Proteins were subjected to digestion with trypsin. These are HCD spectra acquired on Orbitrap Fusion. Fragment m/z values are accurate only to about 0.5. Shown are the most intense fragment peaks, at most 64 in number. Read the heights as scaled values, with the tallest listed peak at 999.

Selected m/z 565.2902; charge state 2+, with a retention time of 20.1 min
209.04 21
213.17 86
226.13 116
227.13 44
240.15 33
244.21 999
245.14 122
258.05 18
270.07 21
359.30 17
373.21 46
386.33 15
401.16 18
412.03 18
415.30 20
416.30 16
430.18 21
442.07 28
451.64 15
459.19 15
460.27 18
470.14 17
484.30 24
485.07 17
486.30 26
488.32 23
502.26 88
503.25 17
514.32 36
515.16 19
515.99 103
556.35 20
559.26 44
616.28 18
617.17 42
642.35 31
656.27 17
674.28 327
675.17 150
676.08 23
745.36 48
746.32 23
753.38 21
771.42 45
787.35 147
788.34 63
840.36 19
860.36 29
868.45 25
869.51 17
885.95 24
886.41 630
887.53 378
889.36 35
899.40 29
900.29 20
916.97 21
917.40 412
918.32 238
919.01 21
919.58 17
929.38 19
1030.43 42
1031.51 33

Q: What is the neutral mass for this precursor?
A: From (m/z − 1.00728) × 2 we get 1128.566 Da.

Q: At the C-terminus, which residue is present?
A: K (lysine).

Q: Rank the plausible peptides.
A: {"VIGDEKEDPK": 0.99}

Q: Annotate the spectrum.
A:
244.21 y(2)
886.41 b(8)
917.40 y(8)
887.53 b(8)+i
918.32 y(8)+i
226.13 y(2)-H2O
515.99 y(9)^2
213.17 b(2)
745.36 y(6)
373.21 y(6)^2
771.42 b(7)
1030.43 y(9)
514.32 b(5)
1031.51 y(9)+i
642.35 b(6)
860.36 y(7)
899.40 y(8)-H2O
486.30 a(5)
868.45 b(8)-H2O
488.32 y(4)
746.32 y(6)+i
753.38 b(7)-H2O
270.07 b(3)
900.29 y(8)-H2O+i
869.51 b(8)-H2O+i

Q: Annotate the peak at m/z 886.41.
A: The annotation at m/z 886.41 is b(8), which stands for the first 8 residues (VIGDEKED), charge 1+.